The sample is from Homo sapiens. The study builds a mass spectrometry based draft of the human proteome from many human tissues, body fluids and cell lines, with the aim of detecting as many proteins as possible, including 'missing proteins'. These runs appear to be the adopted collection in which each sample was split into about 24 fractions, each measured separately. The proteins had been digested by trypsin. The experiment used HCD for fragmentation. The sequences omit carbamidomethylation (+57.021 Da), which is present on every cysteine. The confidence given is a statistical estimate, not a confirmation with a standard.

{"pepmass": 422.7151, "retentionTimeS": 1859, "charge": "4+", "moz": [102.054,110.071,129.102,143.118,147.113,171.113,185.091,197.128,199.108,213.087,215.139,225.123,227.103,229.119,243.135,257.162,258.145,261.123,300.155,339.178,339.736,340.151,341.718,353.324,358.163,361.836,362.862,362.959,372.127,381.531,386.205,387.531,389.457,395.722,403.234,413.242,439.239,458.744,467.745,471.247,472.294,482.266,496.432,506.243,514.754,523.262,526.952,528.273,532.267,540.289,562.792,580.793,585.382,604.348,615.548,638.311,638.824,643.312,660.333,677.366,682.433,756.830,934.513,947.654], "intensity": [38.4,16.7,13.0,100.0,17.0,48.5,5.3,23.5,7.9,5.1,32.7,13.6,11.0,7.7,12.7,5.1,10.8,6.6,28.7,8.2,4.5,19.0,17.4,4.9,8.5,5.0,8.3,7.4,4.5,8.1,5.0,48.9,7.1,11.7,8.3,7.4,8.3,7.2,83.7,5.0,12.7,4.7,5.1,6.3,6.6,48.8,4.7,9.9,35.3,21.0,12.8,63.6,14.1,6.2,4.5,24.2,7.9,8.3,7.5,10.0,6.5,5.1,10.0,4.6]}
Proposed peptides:
1) GLELDPEGSLHHQQK (prob. 0.99)
Molecular formula: C72H114N22O25
Theoretical neutral mass: 1686.8325 Da
Mass error: -0.7 ppm
From protein: Integrin alpha-5 (ITGA5, P08648)
Protein's organism: Homo sapiens
Stretches of unproven order: G1-L2
Interpreted peaks:
* 102.054 = immonium E
* 110.071 = immonium H
* 129.102 = y1-H2O
* 143.118 = a2
* 147.113 = y1
* 171.113 = b2
* 185.091 = internal-DP-CO
* 199.108 = internal-PE-CO
* 213.087 = internal-DP
* 215.139 = internal-LE-CO
* 225.123 = internal-LE-H2O
* 227.103 = internal-PE
* 229.119 = internal-LD
* 243.135 = internal-LE
* 257.162 = y2-H2O
* 258.145 = y2-NH3
* 300.155 = b3
* 339.178 = y5++
* 340.151 = internal-ELD-H2O
* 358.163 = internal-ELD
* 386.205 = y3-NH3
* 387.531 = y10+++
* 395.722 = y6++
* 403.234 = y3
* 413.242 = b4
* 439.239 = y7++
* 458.744 = y8-H2O++
* 467.745 = y8++
* 471.247 = internal-LELD
* 523.262 = y4-NH3
* 528.273 = b5
* 532.267 = y9++
* 540.289 = y4
* 580.793 = y10++
* 638.311 = y11++
* 643.312 = b12++
* 660.333 = y5-NH3